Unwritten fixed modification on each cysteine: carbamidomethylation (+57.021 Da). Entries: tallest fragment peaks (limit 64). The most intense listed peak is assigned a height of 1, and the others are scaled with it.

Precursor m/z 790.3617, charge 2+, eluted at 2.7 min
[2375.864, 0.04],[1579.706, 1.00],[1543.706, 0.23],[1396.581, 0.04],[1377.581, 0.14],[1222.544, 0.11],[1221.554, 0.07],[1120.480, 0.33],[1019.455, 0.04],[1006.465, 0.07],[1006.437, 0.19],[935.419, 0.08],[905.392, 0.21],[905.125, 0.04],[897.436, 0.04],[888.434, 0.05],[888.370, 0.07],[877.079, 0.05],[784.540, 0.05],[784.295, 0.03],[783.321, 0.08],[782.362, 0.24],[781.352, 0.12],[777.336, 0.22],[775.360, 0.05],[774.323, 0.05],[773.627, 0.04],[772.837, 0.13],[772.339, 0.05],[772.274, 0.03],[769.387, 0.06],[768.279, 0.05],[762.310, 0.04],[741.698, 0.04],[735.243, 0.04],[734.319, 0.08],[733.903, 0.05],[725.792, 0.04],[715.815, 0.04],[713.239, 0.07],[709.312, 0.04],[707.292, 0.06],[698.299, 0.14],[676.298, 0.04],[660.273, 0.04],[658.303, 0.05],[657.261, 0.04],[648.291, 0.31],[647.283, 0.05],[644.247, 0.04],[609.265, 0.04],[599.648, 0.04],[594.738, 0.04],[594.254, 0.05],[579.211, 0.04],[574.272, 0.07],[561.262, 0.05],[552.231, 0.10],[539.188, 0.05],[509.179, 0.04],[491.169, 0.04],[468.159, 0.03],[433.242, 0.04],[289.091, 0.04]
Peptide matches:
1. LASSTNTQESQEER, confident, 99%
PTMs: none
Molecular formula: C61H102N20O29
Mass error: -2.1 ppm
Cleavages seen: 7 of 13
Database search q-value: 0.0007
Protein match: Spermatogenesis associated 31 subfamily D, member 1B (Spata31d1b, E9QA57)
Precursor neutral mass: 1578.709 Da
Order taken from the database: L1-A2, S3-T5, Q11-R14
Annotation: precursor 1579.706 | y9 1120.480 | y5 648.291 | y6 777.336 | y7 905.392 | y8 1006.437 | y12-H2O 1377.581 | y12++ 698.299 | precursor-H2O++ 781.352 | y9-NH3++ 552.231 | b6 574.272 | y7-NH3 888.370 | b7-NH3 658.303 | y4 561.262 | b10 1019.455

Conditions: The sample analysed here came from Mus musculus. Testicular germ cells were lysed in NP40 buffer and subjected to anti-FLAG IP or streptavidin pull-down. Proteins were chloroform/methanol precipitated and trypsin digested. Peptides were run on nanoLC C18 with timsTOF Pro, positive-mode PASEF, 18 min gradient. Proteolysis was carried out with trypsin. Data acquired on timsTOF Pro.